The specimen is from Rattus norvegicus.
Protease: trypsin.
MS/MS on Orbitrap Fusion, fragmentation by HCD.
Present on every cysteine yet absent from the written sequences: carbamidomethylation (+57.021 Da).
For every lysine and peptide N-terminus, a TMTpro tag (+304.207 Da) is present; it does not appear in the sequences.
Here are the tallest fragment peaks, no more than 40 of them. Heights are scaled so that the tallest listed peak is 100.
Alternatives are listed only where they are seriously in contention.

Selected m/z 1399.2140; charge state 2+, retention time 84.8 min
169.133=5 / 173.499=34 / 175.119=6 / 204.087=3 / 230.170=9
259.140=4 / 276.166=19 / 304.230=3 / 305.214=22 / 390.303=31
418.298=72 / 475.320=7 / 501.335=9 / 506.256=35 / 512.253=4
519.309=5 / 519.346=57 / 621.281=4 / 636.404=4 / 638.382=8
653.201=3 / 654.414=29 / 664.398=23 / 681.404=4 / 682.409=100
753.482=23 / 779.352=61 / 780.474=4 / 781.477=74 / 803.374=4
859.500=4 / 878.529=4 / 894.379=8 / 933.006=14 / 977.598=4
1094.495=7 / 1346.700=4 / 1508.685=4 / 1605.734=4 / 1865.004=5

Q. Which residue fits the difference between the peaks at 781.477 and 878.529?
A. The gap equals 97.052 and corresponds to proline (P), which has a residue mass of 97.053.

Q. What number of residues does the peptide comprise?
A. The peptide is 24 residues long.

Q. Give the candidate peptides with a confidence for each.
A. ITYVPVTGGPPSMVTVDGTDTETR, 99%

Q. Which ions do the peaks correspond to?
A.
175.119,y1
276.166,y2
506.256,y4
621.281,y5
779.352,y7
894.379,y8
1094.495,y10
1508.685,y14
1605.734,y15
803.374,y15^2+
418.298,b1
519.346,b2
682.409,b3
781.477,b4
878.529,b5
977.598,b6
259.140,y2-17
501.335,b2-18
664.398,b3-18
390.303,a1
654.414,a3
753.482,a4
512.253,int(PPSMV)
305.214,whole tag